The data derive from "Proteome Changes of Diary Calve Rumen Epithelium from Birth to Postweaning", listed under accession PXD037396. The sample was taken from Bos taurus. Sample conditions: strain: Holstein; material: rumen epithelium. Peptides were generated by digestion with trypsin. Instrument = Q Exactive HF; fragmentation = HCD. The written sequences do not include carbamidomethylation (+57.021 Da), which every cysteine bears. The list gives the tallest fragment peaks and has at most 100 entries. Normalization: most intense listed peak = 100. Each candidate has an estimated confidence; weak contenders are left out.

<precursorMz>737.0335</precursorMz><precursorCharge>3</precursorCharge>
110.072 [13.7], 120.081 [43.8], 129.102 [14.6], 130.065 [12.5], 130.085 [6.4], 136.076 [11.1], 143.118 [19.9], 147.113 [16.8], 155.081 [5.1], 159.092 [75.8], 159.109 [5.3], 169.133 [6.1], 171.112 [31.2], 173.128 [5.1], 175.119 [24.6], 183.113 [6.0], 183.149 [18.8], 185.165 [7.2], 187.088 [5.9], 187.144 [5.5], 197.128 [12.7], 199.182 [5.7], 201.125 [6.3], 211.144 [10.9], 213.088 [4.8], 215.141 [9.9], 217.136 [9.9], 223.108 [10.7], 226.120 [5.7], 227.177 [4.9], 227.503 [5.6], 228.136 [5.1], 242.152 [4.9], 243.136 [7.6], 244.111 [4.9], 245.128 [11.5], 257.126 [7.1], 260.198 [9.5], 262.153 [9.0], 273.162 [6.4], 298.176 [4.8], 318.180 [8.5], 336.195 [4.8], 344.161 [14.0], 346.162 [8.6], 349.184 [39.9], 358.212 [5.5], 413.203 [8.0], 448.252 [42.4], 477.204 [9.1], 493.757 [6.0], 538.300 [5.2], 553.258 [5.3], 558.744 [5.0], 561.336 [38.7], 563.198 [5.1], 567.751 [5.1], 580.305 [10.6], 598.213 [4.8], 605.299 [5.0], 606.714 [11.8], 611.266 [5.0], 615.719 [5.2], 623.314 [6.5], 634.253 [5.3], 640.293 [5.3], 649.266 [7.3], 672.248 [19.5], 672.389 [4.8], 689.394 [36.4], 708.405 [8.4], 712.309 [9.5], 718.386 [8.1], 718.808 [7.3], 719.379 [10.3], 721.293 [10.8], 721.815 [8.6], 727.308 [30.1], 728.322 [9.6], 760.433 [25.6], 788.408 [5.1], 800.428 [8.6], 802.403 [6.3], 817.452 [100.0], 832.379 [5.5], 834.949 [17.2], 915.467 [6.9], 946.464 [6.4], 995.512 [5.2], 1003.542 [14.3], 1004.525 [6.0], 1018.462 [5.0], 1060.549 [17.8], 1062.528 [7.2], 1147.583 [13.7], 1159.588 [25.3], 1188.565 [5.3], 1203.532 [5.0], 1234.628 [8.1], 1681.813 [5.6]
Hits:
#1 AVFPLSN[Deamidated]GTSSSGWGAQLVSSR, 0.90
PTMs: deamidation on N7; Monoisotopic mass: 2208.0811 Da; Share of listed intensity explained: 56%; Backbone bonds with an ion: 14 of 21; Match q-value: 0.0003; From protein: Protein-glutamine gamma-glutamyltransferase E (TGM3, A6QP57); Species: Bos taurus; Order not fixed by the main ion series: A1-V2, P4-S10
Fragment ions: 175.12 -> y1, 262.15 -> y2, 349.18 -> y3, 448.25 -> y4, 561.34 -> y5, 689.39 -> y6, 760.43 -> y7, 817.45 -> y8, 1003.54 -> y9, 1060.55 -> y10, 1147.58 -> y11, 1234.63 -> y12, 946.46 -> y19^2, 171.11 -> b2, 318.18 -> b3, 1062.53 -> b11, 245.13 -> y2-NH3, 336.20 -> y6-H2O^2, 800.43 -> y8-NH3, 493.76 -> y9-NH3^2, 832.38 -> y17-H2O^2, 1188.57 -> b13-H2O, 143.12 -> a2, 173.13 -> internal LS-CO, 183.11 -> internal LS-H2O, 183.15 -> internal PL-CO, 201.13 -> internal LS, 211.14 -> internal PL, 242.15 -> internal QL, 244.11 -> internal GW, 257.13 -> internal GAQ, 298.18 -> internal PLS, 358.21 -> internal FPL, 413.20 -> internal PLSN[Deamidated], 120.08 -> imm(F), 159.09 -> imm(W)